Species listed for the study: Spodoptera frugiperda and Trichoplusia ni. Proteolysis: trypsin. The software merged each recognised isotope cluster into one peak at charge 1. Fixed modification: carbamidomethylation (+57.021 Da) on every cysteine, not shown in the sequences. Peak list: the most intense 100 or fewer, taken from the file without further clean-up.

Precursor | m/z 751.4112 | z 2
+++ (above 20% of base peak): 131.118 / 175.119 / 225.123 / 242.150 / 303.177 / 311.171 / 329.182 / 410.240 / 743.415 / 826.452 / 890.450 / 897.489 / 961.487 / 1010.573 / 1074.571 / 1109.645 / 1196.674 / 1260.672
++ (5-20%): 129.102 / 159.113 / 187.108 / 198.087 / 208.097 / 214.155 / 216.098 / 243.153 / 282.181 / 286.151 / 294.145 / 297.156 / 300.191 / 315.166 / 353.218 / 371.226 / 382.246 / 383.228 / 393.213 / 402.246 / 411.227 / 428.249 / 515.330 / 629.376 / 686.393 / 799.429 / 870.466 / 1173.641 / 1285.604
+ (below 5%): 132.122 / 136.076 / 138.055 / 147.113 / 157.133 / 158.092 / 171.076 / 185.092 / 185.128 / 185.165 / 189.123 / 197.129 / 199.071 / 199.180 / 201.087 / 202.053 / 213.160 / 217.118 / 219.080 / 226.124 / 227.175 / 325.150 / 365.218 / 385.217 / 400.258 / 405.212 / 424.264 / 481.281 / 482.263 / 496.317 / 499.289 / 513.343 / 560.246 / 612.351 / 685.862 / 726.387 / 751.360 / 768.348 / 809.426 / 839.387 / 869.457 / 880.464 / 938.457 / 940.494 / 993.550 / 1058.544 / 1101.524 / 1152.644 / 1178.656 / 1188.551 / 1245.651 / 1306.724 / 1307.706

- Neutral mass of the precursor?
  It comes to 1500.808 Da, via (m/z − 1.00728) × 2.

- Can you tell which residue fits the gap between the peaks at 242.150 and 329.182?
  The gap equals 87.032 and corresponds to serine (S), which has a residue mass of 87.032.

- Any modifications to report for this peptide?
  Yes. What should be reported: oxidation on M7.

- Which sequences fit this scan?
  IQSVLAM[+15.9949]GGNLVQR (prob. 99%)

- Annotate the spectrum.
  internal-LA-CO 157.133
y1-NH3 158.092
internal-SV-CO 159.113
y1 175.119
internal-LA 185.128
internal-VL-CO 185.165
internal-SV 187.108
internal-QS-H2O 198.087
internal-VL 213.160
a2 214.155
internal-QS 216.098
internal-AM[+15.9949] 219.080
b2-NH3 225.123
b2-NH3 iso1 226.124
b2 242.150
b2 iso1 243.153
internal-SVL-H2O 282.181
y2-NH3 286.151
internal-QSV-H2O 297.156
internal-SVL 300.191
y2 303.177
b3-H2O 311.171
internal-QSV 315.166
b3 329.182
internal-SVLA 371.226
y3-NH3 385.217
a4 400.258
y3 402.246
b4-H2O 410.240
b4-NH3 411.227
b4 428.249
y4 515.330
y5-NH3 612.351
y5 629.376
y13-H2O(2+) 685.862
y6 686.393
y7-NH3 726.387
y7 743.415
y8-CH4SO 826.452
y8 890.450
y9-CH4SO 897.489
y9 961.487
y10-CH4SO 1010.573
y10 1074.571
y11-CH4SO 1109.645
y11 1173.641
y12-CH4SO 1196.674
y12 1260.672

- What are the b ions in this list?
  b2, b3 and b4.